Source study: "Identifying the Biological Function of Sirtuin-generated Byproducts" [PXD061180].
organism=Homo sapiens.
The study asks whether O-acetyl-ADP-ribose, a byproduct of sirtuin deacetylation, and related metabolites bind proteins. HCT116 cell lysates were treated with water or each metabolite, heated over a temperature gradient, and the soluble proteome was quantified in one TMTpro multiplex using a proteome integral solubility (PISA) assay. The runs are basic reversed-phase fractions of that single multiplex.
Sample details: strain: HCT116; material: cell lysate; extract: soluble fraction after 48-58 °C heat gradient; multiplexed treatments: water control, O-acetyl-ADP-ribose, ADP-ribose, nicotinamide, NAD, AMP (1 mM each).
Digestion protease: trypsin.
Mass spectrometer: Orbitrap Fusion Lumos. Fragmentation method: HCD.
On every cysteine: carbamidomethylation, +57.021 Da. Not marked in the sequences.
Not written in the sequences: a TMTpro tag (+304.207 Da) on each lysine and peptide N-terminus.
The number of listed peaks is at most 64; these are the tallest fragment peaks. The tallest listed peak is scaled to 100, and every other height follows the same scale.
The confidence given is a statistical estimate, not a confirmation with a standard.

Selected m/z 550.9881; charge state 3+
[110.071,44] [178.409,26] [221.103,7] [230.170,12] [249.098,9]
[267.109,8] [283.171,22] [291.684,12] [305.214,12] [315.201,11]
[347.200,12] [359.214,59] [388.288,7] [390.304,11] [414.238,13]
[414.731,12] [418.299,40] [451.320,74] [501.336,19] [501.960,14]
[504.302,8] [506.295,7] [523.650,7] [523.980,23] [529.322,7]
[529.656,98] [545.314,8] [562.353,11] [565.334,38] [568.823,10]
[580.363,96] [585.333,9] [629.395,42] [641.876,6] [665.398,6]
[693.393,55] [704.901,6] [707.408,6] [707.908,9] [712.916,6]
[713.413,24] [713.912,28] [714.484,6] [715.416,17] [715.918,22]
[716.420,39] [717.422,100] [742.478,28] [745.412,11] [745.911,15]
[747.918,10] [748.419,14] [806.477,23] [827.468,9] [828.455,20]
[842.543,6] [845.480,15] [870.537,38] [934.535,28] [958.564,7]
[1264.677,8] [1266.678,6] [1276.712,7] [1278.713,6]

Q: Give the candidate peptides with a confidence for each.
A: LM(ox)QLQHEK
Estimated confidence: 99%
Alternative assignments: none

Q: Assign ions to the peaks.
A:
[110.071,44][Imm-H] [178.409,26][unassigned] [221.103,7][unassigned] [230.170,12][unassigned] [249.098,9][internal HE-H2O]
[267.109,8][internal HE] [283.171,22][unassigned] [291.684,12][unassigned] [305.214,12][cleaved tag] [315.201,11][unassigned]
[347.200,12][unassigned] [359.214,59][y3^2] [388.288,7][unassigned] [390.304,11][a1] [414.238,13][y4-H2O^2]
[414.731,12][y4-NH3^2] [418.299,40][b1] [451.320,74][y1] [501.336,19][b2-CH4SO] [501.960,14][unassigned]
[504.302,8][unassigned] [506.295,7][unassigned] [523.650,7][unassigned] [523.980,23][unassigned] [529.322,7][unassigned]
[529.656,98][precursor-CH4SO^3] [545.314,8][precursor-NH3^3] [562.353,11][y2-H2O] [565.334,38][b2] [568.823,10][unassigned]
[580.363,96][y2] [585.333,9][unassigned] [629.395,42][b3-CH4SO] [641.876,6][unassigned] [665.398,6][a3]
[693.393,55][b3] [704.901,6][unassigned] [707.408,6][unassigned] [707.908,9][unassigned] [712.916,6][unassigned]
[713.413,24][unassigned] [713.912,28][unassigned] [714.484,6][unassigned] [715.416,17][unassigned] [715.918,22][unassigned]
[716.420,39][unassigned] [717.422,100][y3] [742.478,28][b4-CH4SO] [745.412,11][unassigned] [745.911,15][unassigned]
[747.918,10][unassigned] [748.419,14][unassigned] [806.477,23][b4] [827.468,9][y4-H2O] [828.455,20][y4-NH3]
[842.543,6][unassigned] [845.480,15][y4] [870.537,38][b5-CH4SO] [934.535,28][b5] [958.564,7][y5]
[1264.677,8][unassigned] [1266.678,6][unassigned] [1276.712,7][unassigned] [1278.713,6][unassigned]